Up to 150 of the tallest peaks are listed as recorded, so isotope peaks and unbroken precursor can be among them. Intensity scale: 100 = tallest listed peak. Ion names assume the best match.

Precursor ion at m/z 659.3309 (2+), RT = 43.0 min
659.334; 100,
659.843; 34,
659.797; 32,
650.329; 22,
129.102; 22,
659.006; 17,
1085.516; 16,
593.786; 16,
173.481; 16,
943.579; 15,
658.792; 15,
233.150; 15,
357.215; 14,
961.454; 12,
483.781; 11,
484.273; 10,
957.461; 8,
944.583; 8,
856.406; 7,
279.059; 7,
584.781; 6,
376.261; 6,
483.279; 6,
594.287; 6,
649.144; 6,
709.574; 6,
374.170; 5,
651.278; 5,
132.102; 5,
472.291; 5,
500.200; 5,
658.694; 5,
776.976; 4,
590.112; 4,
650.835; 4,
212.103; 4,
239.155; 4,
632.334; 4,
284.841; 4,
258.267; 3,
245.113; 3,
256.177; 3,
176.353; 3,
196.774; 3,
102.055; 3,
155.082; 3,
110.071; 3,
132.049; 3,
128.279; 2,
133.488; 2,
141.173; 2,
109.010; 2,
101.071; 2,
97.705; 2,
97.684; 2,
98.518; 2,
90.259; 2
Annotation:
659.334 precursor(2+)
650.329 precursor-H2O(2+)
1085.516 b(10)
593.786 b(11)(2+)
233.150 y(2)
357.215 b(3)
961.454 y(9)
957.461 b(9)
856.406 b(8)
584.781 b(11)-H2O(2+)
594.287 b(11)(2+)+i
132.102 y(1)
500.200 internal PGSEE
650.835 precursor-H2O(2+)+i
102.055 Imm-E
101.071 Imm-Q
Interpretation: KLDPGSEETQTL (high)
Matched intensity: 45%
Backbone bonds with an ion: 5 of 11
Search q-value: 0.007
Source protein: Elongation factor 1-gamma (EEF1G, P26641)
Location: 401-412
Taxon: Homo sapiens
Order not shown by the fragments: K1-D3, P4-E8

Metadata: The specimen is from Homo sapiens. The analysis was done without digesting the sample with a protease. Instrument = Orbitrap Fusion; fragmentation = HCD.